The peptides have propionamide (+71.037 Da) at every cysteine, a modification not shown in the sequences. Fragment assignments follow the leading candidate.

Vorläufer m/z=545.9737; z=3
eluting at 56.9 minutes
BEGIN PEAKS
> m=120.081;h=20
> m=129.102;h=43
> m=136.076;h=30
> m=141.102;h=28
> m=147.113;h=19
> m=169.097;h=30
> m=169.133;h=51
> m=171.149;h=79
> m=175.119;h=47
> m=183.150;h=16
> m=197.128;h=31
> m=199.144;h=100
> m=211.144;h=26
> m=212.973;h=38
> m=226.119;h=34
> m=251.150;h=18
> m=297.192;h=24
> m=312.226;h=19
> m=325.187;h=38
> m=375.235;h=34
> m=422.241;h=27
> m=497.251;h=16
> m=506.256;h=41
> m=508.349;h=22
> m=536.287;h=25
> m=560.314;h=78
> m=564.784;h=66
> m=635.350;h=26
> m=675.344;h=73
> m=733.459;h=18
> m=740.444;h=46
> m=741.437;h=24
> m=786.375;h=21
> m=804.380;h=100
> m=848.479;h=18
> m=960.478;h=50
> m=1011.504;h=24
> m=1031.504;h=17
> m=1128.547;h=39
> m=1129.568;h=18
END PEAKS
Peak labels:
175.119  y1+ +R
375.235  y3+ +TV
560.314  y5+ +GQ
675.344  y6+ +D
804.380  y7+ +E
960.478  y9+ +GV
1031.504  y10+ +A
1128.547  y11+ +P
564.784  y11++
199.144  b2+ +VV
312.226  b3+ +I
508.349  b5+ +PV
733.459  b8+ +PAG
786.375  y7-H2O+
171.149  a2+
141.102  internal-PA-CO
169.097  internal-PA
169.133  internal-PV-CO
183.150  internal-IP-CO
197.128  internal-PV
211.144  internal-IP
226.119  internal-PAG
325.187  internal-VPAG
422.241  internal-PVPAG
Best match: VVIPVPAGVEDGQTVR
Confidence: high
PTMs: none; Molecular formula: C72H122N20O23; Calculated monoisotopic mass: 1634.8992 Da; Error: +0.1 ppm; Share of listed intensity explained: 71%; Bond coverage: 11 of 15; Species: Bos taurus; Neutral mass: 1634.899 Da; Order not shown by the fragments: P4-V5, G12-Q13, T14-V15

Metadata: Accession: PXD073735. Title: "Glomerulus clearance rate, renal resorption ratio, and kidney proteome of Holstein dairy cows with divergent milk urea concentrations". Origin (species): Bos taurus. Sample details: strain: German Holstein; material: kidney cortex and medulla; medium: total mixed ration, 15% crude protein. Proteins were proteolysed with trypsin. Measurements were performed with Q Exactive HF as the instrument.